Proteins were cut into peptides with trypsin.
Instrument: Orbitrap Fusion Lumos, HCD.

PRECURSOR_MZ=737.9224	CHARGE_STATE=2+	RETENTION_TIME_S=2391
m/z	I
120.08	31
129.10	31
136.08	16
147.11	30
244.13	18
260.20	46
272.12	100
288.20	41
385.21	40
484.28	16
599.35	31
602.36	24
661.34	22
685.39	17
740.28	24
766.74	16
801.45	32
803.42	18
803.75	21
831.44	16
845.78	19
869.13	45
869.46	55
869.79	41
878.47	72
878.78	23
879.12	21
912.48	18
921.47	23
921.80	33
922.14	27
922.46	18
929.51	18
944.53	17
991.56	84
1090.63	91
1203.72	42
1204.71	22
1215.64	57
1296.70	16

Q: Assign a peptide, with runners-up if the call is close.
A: {"DGVIVLYRPSDLK": 0.99}

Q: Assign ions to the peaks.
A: 129.10 y1-H2O, 136.08 Imm-Y, 147.11 y1, 244.13 a3, 260.20 y2, 272.12 b3, 385.21 b4, 484.28 b5, 602.36 y10^2+, 878.47 y7, 991.56 y8, 1090.63 y9, 1203.72 y10, 1215.64 b11